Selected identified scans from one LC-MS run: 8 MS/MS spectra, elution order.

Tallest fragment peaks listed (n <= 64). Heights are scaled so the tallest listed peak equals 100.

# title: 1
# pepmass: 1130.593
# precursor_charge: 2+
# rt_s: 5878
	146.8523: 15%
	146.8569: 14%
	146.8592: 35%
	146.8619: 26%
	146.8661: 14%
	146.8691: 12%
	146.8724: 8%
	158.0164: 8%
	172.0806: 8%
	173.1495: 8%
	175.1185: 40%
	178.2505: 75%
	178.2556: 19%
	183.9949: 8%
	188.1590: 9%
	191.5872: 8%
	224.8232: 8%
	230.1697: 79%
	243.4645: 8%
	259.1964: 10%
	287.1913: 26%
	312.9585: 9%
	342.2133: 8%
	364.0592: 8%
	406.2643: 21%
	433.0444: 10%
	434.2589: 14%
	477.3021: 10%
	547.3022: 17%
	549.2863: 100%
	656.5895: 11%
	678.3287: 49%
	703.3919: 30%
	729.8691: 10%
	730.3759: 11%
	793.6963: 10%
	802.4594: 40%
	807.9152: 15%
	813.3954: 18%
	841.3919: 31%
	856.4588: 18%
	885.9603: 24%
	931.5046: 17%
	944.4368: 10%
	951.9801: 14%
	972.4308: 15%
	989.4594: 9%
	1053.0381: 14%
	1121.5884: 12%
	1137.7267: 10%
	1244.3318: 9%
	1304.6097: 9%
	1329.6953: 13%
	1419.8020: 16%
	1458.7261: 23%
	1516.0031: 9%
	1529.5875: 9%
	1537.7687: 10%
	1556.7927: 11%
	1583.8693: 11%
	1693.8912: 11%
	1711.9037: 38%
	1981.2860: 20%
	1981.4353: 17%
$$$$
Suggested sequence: (tmt)-GFDEYMK(tmt)EVGVGMALR, near certain
Modified residues: a TMT 6/10/11-plex tag on the N-terminus and a TMT 6/10/11-plex tag on K7; Share of listed intensity explained: 59%; Species: Bos taurus
Fragment assignments: 549.2863 -> b3, 230.1697 -> intact tag, 678.3287 -> b4, 175.1185 -> y1, 802.4594 -> y8, 1711.9037 -> y13, 841.3919 -> b5, 703.3919 -> y7, 287.1913 -> b1, 885.9603 -> b12(2+), 1458.7261 -> b8, 406.2643 -> a2, 856.4588 -> y13(2+), 813.3954 -> a5, 931.5046 -> y9, 547.3022 -> y5, 1419.8020 -> y11, 972.4308 -> b6, 807.9152 -> b10(2+), 434.2589 -> b2, 1329.6953 -> b7, 1121.5884 -> precursor-H2O(2+), 1693.8912 -> y13-H2O, 730.3759 -> b8(2+) 13C, 259.1964 -> a1, 944.4368 -> a6, 729.8691 -> b8(2+), 342.2133 -> y3-NH3

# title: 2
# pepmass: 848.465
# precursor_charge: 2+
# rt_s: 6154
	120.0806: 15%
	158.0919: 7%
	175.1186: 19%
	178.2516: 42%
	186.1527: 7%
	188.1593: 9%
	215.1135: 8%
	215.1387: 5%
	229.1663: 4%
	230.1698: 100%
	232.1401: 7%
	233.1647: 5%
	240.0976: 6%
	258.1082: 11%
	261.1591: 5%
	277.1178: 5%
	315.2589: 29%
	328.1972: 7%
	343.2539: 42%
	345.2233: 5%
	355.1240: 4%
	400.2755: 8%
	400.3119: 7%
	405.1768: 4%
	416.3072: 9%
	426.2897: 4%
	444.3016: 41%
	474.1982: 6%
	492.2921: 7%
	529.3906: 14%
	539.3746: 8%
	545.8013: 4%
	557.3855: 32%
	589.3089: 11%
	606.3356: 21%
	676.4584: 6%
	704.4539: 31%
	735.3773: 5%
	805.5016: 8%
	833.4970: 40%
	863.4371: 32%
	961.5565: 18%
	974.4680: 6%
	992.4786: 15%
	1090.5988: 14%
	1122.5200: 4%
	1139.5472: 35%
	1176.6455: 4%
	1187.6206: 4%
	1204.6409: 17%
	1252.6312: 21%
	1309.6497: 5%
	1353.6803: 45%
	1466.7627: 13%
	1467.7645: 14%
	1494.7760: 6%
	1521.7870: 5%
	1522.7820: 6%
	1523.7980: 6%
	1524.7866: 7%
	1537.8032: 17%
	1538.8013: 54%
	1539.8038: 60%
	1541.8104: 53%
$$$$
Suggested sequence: (tmt)-LTIFEQENFLGR, near certain
Modified residues: a TMT 6/10/11-plex tag on the N-terminus; Share of listed intensity explained: 68%; Species: Bos taurus
Fragment assignments: 230.1698 -> intact tag, 1353.6803 -> y11, 343.2539 -> b1, 444.3016 -> b2, 833.4970 -> b5, 1139.5472 -> y9, 557.3855 -> b3, 863.4371 -> y7, 704.4539 -> b4, 315.2589 -> a1, 1252.6312 -> y10, 606.3356 -> y5, 175.1186 -> y1, 961.5565 -> b6, 1204.6409 -> b8, 120.0806 -> imm F, 992.4786 -> y8, 1090.5988 -> b7, 529.3906 -> a3, 258.1082 -> internal EQ, 589.3089 -> y5-NH3, 416.3072 -> a2, 215.1135 -> y2-NH3, 539.3746 -> b3-H2O, 805.5016 -> a5, 158.0919 -> y1-NH3, 492.2921 -> y4, 232.1401 -> y2, 328.1972 -> y3-NH3, 676.4584 -> a4, 974.4680 -> y8-H2O, 240.0976 -> internal EQ-H2O, 277.1178 -> internal FE, 735.3773 -> y6, 345.2233 -> y3, 261.1591 -> internal IF, 215.1387 -> internal TI, 233.1647 -> internal IF-CO, 1122.5200 -> y9-NH3, 1187.6206 -> b8-NH3, 1176.6455 -> a8, 405.1768 -> internal FEQ, 426.2897 -> b2-H2O

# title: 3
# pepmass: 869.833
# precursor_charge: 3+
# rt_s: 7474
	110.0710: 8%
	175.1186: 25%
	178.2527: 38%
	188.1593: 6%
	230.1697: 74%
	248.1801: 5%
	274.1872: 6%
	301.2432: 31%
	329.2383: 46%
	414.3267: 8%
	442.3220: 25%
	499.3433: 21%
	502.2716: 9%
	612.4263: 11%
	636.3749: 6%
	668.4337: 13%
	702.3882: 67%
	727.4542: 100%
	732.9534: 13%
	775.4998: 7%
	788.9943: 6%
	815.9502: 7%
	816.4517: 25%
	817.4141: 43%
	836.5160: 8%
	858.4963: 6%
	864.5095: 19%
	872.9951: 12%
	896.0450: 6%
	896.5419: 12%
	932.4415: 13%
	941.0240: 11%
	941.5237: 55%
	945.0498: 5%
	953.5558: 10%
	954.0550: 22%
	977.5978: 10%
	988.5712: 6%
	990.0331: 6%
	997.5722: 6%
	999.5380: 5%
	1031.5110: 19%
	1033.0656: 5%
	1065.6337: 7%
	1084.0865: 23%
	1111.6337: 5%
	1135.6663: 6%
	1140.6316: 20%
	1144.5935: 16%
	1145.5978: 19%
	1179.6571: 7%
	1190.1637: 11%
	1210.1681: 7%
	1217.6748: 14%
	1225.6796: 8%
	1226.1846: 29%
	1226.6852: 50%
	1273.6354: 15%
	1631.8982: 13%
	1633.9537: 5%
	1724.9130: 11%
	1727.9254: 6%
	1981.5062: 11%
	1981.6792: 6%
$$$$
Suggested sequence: (tmt)-VIGIDHIK(tmt)ELVDDSINNVR, near certain
Modified residues: a TMT 6/10/11-plex tag on the N-terminus and a TMT 6/10/11-plex tag on K8; Share of listed intensity explained: 57%; Species: Bos taurus
Fragment assignments: 727.4542 -> b5, 230.1697 -> intact tag, 702.3882 -> y6, 329.2383 -> b1, 817.4141 -> y7, 301.2432 -> a1, 175.1186 -> y1, 442.3220 -> b2, 499.3433 -> b3, 1145.5978 -> y10 13C, 1031.5110 -> y9, 864.5095 -> b6, 1144.5935 -> y10, 1273.6354 -> y11, 932.4415 -> y8, 612.4263 -> b4, 941.0240 -> y14(2+), 977.5978 -> b7, 953.5558 -> b13(2+), 502.2716 -> y4, 110.0710 -> imm H, 414.3267 -> a2, 836.5160 -> a6, 815.9502 -> y12(2+), 788.9943 -> b10(2+), 274.1872 -> y2, 896.0450 -> b12(2+), 945.0498 -> b13-NH3(2+)

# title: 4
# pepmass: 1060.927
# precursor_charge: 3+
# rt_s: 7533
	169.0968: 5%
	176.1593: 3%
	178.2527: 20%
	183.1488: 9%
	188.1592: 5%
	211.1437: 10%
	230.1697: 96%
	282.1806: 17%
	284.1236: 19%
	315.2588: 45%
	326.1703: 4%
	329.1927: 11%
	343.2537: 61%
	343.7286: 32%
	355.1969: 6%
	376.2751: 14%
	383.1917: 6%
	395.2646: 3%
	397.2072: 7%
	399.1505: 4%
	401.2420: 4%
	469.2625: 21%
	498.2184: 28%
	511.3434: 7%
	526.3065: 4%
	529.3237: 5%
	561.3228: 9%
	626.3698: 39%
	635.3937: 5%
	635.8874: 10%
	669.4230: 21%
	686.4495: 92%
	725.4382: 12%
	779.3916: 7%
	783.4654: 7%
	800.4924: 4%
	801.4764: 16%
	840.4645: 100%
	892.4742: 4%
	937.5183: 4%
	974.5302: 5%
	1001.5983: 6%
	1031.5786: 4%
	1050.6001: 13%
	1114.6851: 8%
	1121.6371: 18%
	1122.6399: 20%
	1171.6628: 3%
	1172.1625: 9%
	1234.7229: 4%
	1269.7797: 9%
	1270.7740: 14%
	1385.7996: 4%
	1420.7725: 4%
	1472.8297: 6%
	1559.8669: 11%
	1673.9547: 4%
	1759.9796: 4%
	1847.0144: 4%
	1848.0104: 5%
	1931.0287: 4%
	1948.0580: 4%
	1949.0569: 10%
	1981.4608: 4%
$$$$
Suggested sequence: (tmt)-IPADVDPLAITSSLSSDGVLTVNGPRK(tmt), near certain
Modified residues: a TMT 6/10/11-plex tag on the N-terminus and a TMT 6/10/11-plex tag on K27; Share of listed intensity explained: 75%; Species: Bos taurus
Fragment assignments: 840.4645 -> b6, 230.1697 -> intact tag, 686.4495 -> y4, 343.2537 -> b1, 315.2588 -> a1, 626.3698 -> b4, 343.7286 -> y4(2+), 498.2184 -> internal PADVD, 669.4230 -> y4-NH3, 1122.6399 -> y20(2+), 284.1236 -> internal PAD, 1121.6371 -> b9, 282.1806 -> internal PLA, 376.2751 -> y1, 1050.6001 -> b8, 725.4382 -> b5, 211.1437 -> internal PL, 183.1488 -> internal PL-CO, 1269.7797 -> y10, 511.3434 -> b3, 783.4654 -> y5-NH3, 397.2072 -> internal DPLA, 383.1917 -> internal PADV, 169.0968 -> internal PA, 635.3937 -> y10(2+), 326.1703 -> internal DPL, 1234.7229 -> b10, 937.5183 -> b7, 800.4924 -> y5, 395.2646 -> internal PLAI

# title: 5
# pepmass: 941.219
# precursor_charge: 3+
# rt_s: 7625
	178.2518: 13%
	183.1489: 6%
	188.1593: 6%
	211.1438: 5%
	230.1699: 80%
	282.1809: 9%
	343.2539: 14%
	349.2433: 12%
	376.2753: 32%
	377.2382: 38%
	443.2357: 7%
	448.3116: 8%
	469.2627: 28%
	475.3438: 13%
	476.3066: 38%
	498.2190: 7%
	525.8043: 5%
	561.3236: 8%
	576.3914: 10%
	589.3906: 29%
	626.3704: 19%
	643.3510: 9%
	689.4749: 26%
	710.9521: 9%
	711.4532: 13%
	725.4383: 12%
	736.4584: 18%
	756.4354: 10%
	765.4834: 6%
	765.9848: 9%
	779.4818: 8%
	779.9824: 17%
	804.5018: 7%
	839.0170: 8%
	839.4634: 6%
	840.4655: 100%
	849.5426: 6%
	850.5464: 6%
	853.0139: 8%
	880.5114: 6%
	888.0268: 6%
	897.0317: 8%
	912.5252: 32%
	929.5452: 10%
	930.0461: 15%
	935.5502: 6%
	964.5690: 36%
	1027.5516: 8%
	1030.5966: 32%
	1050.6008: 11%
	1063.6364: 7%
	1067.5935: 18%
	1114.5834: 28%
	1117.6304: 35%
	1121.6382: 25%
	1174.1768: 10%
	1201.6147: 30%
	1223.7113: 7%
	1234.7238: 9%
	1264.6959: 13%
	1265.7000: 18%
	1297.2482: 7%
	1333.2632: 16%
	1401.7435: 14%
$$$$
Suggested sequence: (tmt)-FVIFLDVK(tmt)HFSPEDLTVK(tmt), near certain
Modified residues: a TMT 6/10/11-plex tag on the N-terminus, a TMT 6/10/11-plex tag on K8 and a TMT 6/10/11-plex tag on K18; Share of listed intensity explained: 51%
Fragment assignments: 230.1699 -> intact tag, 377.2382 -> b1, 476.3066 -> b2, 964.5690 -> b6, 1117.6304 -> y8, 1030.5966 -> y7, 376.2753 -> y1, 589.3906 -> b3, 689.4749 -> y4, 1265.7000 -> y9 13C, 736.4584 -> b4, 930.0461 -> y12(2+) 13C, 1401.7435 -> y10, 711.4532 -> b8(2+) 13C, 1264.6959 -> y9, 475.3438 -> y2, 349.2433 -> a1, 929.5452 -> y12(2+), 576.3914 -> y3, 710.9521 -> b8(2+), 448.3116 -> a2, 779.4818 -> b9(2+), 853.0139 -> b10(2+), 804.5018 -> y5, 1063.6364 -> b7, 850.5464 -> b5 13C, 935.5502 -> precursor-NH3(3+), 849.5426 -> b5

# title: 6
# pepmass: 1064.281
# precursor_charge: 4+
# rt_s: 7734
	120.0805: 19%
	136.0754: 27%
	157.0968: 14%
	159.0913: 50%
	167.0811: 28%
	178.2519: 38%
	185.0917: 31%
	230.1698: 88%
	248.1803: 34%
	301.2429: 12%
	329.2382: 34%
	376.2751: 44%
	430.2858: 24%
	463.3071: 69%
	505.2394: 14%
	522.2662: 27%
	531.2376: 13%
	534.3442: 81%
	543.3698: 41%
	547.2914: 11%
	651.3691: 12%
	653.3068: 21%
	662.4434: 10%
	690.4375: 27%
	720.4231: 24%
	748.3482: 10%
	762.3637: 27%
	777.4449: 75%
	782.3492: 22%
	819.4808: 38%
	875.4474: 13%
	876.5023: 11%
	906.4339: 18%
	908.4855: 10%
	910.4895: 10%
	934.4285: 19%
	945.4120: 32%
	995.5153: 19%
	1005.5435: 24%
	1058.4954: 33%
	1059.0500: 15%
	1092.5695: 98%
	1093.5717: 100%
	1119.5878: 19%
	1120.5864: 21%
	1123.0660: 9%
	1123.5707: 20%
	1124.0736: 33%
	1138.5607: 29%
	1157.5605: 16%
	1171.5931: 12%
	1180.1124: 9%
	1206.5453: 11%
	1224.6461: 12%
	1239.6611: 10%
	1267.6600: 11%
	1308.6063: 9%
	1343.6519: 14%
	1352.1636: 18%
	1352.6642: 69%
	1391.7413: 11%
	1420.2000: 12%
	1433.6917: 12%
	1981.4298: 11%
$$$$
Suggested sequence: (tmt)-VTLFEGENFQGC(cam)K(tmt)FELNDDYPSLPSMGWASK(tmt), near certain
Modified residues: a TMT 6/10/11-plex tag on the N-terminus, carbamidomethylation on C12, a TMT 6/10/11-plex tag on K13 and a TMT 6/10/11-plex tag on K31; Share of listed intensity explained: 63%; Species: Bos taurus
Fragment assignments: 1093.5717 -> y8 13C, 1092.5695 -> y8, 230.1698 -> intact tag, 534.3442 -> y3, 777.4449 -> y5, 463.3071 -> y2, 159.0913 -> imm W, 376.2751 -> y1, 543.3698 -> b3, 819.4808 -> b5, 329.2382 -> b1, 1124.0736 -> b15(2+) 13C2, 185.0917 -> internal PS, 167.0811 -> internal PS-H2O, 136.0754 -> imm Y, 690.4375 -> b4, 1005.5435 -> b7, 430.2858 -> b2, 720.4231 -> y4, 1120.5864 -> b8 13C, 1123.5707 -> b15(2+) 13C, 1119.5878 -> b8, 120.0805 -> imm F, 995.5153 -> y7, 157.0968 -> internal PS-CO, 301.2429 -> a1, 876.5023 -> b6, 662.4434 -> a4, 908.4855 -> y6, 1123.0660 -> b15(2+)

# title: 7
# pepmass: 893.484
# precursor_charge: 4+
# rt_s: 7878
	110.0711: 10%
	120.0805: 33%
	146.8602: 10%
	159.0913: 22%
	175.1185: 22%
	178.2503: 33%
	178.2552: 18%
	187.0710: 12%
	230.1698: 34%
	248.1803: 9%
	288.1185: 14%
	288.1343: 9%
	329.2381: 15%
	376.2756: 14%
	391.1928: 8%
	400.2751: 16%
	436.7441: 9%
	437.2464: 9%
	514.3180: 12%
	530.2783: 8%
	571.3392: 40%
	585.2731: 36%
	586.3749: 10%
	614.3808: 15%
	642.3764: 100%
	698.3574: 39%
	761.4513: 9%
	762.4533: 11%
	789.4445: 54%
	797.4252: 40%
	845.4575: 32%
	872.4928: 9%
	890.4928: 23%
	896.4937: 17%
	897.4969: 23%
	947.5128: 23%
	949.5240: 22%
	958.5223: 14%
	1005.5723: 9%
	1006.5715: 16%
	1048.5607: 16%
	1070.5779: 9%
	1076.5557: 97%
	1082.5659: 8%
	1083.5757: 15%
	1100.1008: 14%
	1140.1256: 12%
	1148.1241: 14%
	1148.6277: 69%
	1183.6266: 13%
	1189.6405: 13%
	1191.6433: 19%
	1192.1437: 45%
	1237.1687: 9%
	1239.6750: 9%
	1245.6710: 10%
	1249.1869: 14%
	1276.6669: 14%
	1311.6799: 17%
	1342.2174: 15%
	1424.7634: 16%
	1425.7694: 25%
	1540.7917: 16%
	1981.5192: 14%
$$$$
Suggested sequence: (tmt)-VANGAFTGEISPGMIK(tmt)DLGATWVVLGHSER, near certain
Modified residues: a TMT 6/10/11-plex tag on the N-terminus and a TMT 6/10/11-plex tag on K16; Share of listed intensity explained: 68%; Species: Bos taurus
Fragment assignments: 642.3764 -> b5, 1076.5557 -> b9, 789.4445 -> b6, 1192.1437 -> y20(2+) 13C, 571.3392 -> b4, 797.4252 -> y7, 698.3574 -> y6, 585.2731 -> y5, 230.1698 -> intact tag, 120.0805 -> imm F, 1425.7694 -> y13 13C, 890.4928 -> b7, 947.5128 -> b8, 159.0913 -> imm W, 175.1185 -> y1, 1191.6433 -> y20(2+), 896.4937 -> y8, 1311.6799 -> y12, 400.2751 -> b2, 1424.7634 -> y13, 1048.5607 -> a9, 614.3808 -> a5, 329.2381 -> b1, 1148.1241 -> y19(2+), 1276.6669 -> b11, 288.1185 -> internal TGE, 1183.6266 -> y10, 1189.6405 -> b10, 514.3180 -> b3, 187.0710 -> internal GE, 110.0711 -> imm H, 586.3749 -> internal IK(tmt)D, 1239.6750 -> y21-NH3(2+), 288.1343 -> internal TW, 761.4513 -> a6, 1005.5723 -> y16(2+), 1082.5659 -> y9, 391.1928 -> y3

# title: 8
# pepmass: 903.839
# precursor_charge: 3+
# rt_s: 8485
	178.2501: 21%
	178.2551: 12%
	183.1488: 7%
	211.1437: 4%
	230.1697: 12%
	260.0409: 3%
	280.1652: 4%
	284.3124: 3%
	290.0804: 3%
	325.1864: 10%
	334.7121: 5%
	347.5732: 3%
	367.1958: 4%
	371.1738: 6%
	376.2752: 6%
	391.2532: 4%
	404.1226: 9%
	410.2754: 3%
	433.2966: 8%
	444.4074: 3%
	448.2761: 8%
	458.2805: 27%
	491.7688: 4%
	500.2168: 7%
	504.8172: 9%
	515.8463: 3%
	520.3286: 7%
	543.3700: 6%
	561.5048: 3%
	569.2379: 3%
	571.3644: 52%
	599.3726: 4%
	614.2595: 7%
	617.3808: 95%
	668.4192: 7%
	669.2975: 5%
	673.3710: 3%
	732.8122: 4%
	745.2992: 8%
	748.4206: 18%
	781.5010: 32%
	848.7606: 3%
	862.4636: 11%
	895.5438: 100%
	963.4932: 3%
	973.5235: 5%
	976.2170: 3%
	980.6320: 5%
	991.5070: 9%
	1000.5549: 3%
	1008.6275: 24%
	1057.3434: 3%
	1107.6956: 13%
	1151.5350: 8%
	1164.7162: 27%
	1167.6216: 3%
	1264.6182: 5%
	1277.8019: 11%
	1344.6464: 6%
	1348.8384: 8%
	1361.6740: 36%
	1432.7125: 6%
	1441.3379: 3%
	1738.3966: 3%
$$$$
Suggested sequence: (tmt)-LDLPINIVGLAPLC(cam)ENMPSGK(tmt), near certain
Modified residues: a TMT 6/10/11-plex tag on the N-terminus, carbamidomethylation on C14 and a TMT 6/10/11-plex tag on K21; Share of listed intensity explained: 81%; Species: Bos taurus
Fragment assignments: 895.5438 -> b6, 617.3808 -> y4, 571.3644 -> b3, 1361.6740 -> y10, 781.5010 -> b5, 458.2805 -> b2, 1164.7162 -> b9, 1008.6275 -> b7, 748.4206 -> y5, 1107.6956 -> b8, 230.1697 -> intact tag, 862.4636 -> y6, 1277.8019 -> b10, 325.1864 -> internal PIN, 991.5070 -> y7, 404.1226 -> internal C(cam)EN, 745.2992 -> internal PLC(cam)ENM, 433.2966 -> y2, 1348.8384 -> b11, 1151.5350 -> y8, 520.3286 -> y3, 614.2595 -> internal PLC(cam)EN, 183.1488 -> internal LP-CO, 500.2168 -> internal PLC(cam)E, 668.4192 -> b4, 1432.7125 -> y11, 376.2752 -> y1, 371.1738 -> internal PLC(cam), 1344.6464 -> y10-NH3, 543.3700 -> a3, 980.6320 -> a7, 1264.6182 -> y9, 211.1437 -> internal LP, 599.3726 -> y4-H2O, 290.0804 -> internal C(cam)E

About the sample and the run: The study covers Homo sapiens and Bos taurus. The study maps C-terminal cyclic imide post-translational modifications in proteins and tests whether the E3 ligase adaptor cereblon recognises them as degrons. Proteomes of tissues (red blood cells, bovine lens) and human cell lines were profiled by TMT-labelled quantitative proteomics to see how cereblon regulates these modifications globally. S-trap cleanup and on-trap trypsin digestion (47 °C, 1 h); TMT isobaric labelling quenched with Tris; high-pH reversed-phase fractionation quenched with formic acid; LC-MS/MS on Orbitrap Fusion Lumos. Experimental condition: material: eye lens; extract: tryptic peptides, high-pH reversed-phase fraction; fraction: 4. Digested with trypsin. MS/MS on Orbitrap Fusion Lumos, fragmentation by HCD.